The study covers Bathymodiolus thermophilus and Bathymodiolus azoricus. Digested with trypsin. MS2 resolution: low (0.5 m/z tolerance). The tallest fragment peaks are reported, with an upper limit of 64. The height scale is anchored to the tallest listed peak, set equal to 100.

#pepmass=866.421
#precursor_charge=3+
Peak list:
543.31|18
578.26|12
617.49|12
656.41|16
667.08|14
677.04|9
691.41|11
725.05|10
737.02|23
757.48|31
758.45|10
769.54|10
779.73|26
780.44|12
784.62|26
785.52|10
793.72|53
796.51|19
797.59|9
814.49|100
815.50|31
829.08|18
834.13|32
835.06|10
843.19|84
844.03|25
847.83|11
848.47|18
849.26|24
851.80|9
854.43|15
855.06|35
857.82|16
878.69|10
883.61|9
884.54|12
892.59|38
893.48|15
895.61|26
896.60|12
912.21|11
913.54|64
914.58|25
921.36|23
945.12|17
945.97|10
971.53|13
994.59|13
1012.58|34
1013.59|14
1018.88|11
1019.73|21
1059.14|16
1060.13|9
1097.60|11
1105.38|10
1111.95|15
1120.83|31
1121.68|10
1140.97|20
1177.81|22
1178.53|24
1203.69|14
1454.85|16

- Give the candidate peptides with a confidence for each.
  1. EGMYDIFDTERDIVVGTINANPK	secure

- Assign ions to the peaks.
  y8+ (814.49), b14++ (843.19), y9+ (913.54), b13++ (793.72), b15++ (892.59), y10+ (1012.58), b14-H2O++ (834.13), y8+ M+1 (815.50), y7+ (757.48), b20++ (1120.83), y9-H2O+ (895.61), y9+ M+1 (914.58), b16++ (921.36), b12++ (737.02), b21++ (1177.81), y20++ (1140.97), y8-H2O+ (796.51), y5+ (543.31), y17++ (945.12), y6+ (656.41), y19++ (1059.14), y10+ M+1 (1013.59), b8+ or b17++ (971.53), y10-H2O+ (994.59), b5-H2O+ (578.26), y9-H2O+ M+1 (896.60), b6-H2O+ (691.41), y7+ M+1 (758.45), b15-H2O++ (883.61), y8-H2O+ M+1 (797.59)